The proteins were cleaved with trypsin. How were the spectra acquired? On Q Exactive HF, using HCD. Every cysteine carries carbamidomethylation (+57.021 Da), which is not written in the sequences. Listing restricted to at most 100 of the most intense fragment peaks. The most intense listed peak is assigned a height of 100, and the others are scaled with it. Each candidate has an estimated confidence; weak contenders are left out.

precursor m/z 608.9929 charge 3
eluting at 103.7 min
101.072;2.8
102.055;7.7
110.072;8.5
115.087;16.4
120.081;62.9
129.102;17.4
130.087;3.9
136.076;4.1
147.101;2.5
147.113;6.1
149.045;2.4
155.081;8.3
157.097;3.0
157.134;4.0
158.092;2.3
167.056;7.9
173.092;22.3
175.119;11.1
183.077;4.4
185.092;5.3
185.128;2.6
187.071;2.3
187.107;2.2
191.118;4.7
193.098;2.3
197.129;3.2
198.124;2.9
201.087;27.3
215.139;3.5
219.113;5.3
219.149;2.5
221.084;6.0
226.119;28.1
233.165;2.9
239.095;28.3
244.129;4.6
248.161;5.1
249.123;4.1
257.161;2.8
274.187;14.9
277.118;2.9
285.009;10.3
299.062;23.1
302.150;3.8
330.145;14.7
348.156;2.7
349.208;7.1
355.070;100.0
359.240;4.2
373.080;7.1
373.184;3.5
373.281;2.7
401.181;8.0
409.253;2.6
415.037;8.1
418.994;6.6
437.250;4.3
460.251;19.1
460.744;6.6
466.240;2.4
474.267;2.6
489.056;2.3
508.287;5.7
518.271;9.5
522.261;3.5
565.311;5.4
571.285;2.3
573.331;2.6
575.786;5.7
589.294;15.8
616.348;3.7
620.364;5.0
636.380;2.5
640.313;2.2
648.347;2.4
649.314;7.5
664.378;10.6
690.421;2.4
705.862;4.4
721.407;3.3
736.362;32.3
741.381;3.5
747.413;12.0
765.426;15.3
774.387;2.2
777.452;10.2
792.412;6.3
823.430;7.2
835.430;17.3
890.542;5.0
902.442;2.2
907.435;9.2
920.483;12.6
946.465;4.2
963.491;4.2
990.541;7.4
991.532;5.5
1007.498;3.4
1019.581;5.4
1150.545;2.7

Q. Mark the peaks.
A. [(175.119, "y(1)"), (274.187, "y(2)"), (460.251, "y(4)"), (589.294, "y(5)"), (736.362, "y(6)"), (835.430, "y(7)"), (963.491, "y(8)"), (187.107, "b(2)"), (437.250, "b(4)"), (508.287, "b(5)"), (565.311, "b(6)"), (664.378, "b(7)"), (765.426, "b(8)"), (990.541, "b(10)"), (158.092, "y(1)-NH3"), (257.161, "y(2)-NH3"), (571.285, "y(5)-H2O"), (946.465, "y(8)-NH3"), (522.261, "y(9)-NH3++"), (747.413, "b(8)-H2O"), (409.253, "a(4)"), (636.380, "a(7)"), (101.072, "Q immonium"), (102.055, "E immonium"), (110.072, "H immonium"), (120.081, "F immonium")]

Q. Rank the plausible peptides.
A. VSLHAGVTPQVFEGEVR
Confidence: 99%